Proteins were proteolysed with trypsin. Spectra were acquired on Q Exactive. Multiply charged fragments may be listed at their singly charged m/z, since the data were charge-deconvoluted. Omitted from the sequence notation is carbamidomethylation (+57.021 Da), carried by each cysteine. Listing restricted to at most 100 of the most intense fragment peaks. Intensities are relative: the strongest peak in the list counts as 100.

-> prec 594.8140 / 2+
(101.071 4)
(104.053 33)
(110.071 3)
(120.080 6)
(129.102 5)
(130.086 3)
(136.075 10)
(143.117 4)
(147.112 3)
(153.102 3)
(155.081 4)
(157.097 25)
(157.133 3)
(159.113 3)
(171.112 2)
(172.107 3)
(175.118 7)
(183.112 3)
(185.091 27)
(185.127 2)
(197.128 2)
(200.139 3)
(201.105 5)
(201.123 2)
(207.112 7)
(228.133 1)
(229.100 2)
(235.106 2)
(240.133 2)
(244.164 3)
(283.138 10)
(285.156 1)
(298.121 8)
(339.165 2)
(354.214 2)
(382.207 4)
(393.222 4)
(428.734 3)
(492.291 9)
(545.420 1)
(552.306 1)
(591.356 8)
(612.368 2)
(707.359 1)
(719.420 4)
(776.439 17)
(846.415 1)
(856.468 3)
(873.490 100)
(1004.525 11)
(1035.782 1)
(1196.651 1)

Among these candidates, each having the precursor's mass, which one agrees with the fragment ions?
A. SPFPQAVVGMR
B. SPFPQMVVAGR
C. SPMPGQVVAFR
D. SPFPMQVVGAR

The answer is C. The b and y ion matches total 3 for A, 3 for B, 9 for C and 3 for D.

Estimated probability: 99%
Peaks accounted for: Q immonium 101.071; M immonium 104.053; F immonium 120.080; int(VA-CO) 143.117; int(PG) 155.081; a_2 157.097; int(VA) 171.112; y_1 175.118; b_2 185.091; int(QV-CO) 200.139; int(PM-CO) 201.105; int(QV) 228.133; int(PM) 229.100; int(PGQ) 283.138; int(GQV) 285.156; b_3-H2O 298.121; int(PGQV) 382.207; y_3 393.222; y_8-NH3++ 428.734; y_4 492.291; y_5 591.356; y_6 719.420; y_7 776.439; y_8-NH3 856.468; y_8 873.490; y_9 1004.525